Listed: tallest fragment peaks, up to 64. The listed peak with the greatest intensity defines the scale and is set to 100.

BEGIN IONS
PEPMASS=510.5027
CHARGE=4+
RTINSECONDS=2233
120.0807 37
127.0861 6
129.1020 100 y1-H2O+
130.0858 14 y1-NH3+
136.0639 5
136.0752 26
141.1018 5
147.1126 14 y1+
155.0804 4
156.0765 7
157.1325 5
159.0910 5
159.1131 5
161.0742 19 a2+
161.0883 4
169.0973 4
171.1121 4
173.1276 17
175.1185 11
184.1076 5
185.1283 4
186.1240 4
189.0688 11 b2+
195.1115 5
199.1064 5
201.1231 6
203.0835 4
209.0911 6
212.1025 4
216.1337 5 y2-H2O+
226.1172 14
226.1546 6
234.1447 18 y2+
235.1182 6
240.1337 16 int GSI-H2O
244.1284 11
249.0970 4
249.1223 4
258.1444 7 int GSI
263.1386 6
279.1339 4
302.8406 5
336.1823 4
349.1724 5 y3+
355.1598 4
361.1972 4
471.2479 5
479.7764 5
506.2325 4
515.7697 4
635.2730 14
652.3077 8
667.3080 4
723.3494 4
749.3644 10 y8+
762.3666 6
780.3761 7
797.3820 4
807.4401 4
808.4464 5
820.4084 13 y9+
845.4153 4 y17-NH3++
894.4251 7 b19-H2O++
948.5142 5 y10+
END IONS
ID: GMGSIAAMEDKKAGAGSKDSK
Confidence: probable
Lower-ranked matches: -
Calculated mass: 2037.9823 Da
Mass error: -0.3 ppm
Intensity explained: 43%
Cleavages seen: 7 of 20
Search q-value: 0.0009
Precursor neutral mass: 2037.982 Da
Residues the ladder does not order: G1-M2, G3-K11, G14-K18

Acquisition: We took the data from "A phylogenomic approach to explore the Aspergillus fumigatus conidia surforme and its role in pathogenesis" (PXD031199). Conditions of this sample: material: conidial surface peptides (trypsin shaving); medium: potato dextrose agar. The protease here was trypsin. The peptides were measured on Q Exactive HF.